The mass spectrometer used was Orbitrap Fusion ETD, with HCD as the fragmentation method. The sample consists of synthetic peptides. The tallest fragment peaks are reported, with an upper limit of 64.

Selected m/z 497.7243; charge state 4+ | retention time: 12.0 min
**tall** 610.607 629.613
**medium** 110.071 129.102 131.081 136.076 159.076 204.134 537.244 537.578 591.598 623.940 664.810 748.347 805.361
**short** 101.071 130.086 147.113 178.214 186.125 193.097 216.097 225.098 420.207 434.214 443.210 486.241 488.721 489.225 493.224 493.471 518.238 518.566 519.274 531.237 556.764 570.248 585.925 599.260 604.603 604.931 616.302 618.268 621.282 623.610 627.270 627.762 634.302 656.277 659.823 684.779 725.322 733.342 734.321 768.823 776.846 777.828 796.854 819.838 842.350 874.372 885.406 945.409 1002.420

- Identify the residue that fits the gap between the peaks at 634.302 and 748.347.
  The observed gap, 114.045, agrees with the residue mass of asparagine (N), 114.043.

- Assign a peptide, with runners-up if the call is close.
  * TGGYGSHSEVQHNDVSEGK	99%

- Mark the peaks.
  - 629.613: y18 3+
- 610.607: y17 3+
- 159.076: b2
- 204.134: y2
- 537.578: y15 3+ 13C
- 537.244: y15 3+
- 110.071: imm(H)
- 131.081: a2
- 748.347: y7
- 591.598: y16 3+
- 136.076: imm(Y)
- 129.102: y1-H2O
- 805.361: y15 2+
- 664.810: y12 2+
- 443.210: y8 2+
- 733.342: y13 2+
- 885.406: y8
- 634.302: y6
- 216.097: b3
- 489.225: y13 3+
- 420.207: y4
- 147.113: y1
- 493.471: p-NH3 4+
- 519.274: y5
- 493.224: p-H2O 4+
- 556.764: y10 2+
- 621.282: y11 2+
- 186.125: y2-H2O
- 796.854: y15-NH3 2+
- 776.846: y14 2+
- 616.302: y6-H2O
- 518.566: y14 3+ 13C
- 101.071: imm(Q)
- 130.086: y1-NH3
- 225.098: internal-SH
- 518.238: y14 3+
- 819.838: b16-NH3 2+